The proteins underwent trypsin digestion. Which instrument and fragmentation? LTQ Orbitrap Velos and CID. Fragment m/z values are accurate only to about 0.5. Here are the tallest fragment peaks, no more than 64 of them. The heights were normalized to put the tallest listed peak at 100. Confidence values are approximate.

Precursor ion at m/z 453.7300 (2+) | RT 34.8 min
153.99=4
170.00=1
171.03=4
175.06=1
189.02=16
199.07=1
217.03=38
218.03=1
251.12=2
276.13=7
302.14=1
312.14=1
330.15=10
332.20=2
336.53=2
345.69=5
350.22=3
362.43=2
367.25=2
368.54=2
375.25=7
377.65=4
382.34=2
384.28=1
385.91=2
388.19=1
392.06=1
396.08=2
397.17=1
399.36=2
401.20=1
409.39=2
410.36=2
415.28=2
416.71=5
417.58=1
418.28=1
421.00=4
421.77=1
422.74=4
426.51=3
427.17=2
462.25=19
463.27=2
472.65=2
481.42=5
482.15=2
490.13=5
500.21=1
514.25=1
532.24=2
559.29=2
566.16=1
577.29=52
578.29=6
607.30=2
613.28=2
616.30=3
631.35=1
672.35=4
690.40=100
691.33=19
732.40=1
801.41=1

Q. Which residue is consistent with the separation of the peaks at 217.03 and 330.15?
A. The distance between the peaks is 113.12, which fits the residue mass of leucine or isoleucine (L/I), 113.08.

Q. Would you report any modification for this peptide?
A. None.

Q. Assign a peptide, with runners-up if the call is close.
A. SELDSVTR (almost certain, 99%)

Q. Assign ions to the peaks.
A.
* 276.13 = y2 +TR
* 375.25 = y3 +V
* 462.25 = y4 +S
* 577.29 = y5 +D
* 690.40 = y6 +L
* 345.69 = y6++
* 217.03 = b2 +SE
* 330.15 = b3 +L
* 532.24 = b5 +DS
* 559.29 = y5-H2O
* 672.35 = y6-H2O
* 427.17 = b4-H2O
* 189.02 = a2
* 463.27 = y4 iso1
* 578.29 = y5 iso1
* 691.33 = y6 iso1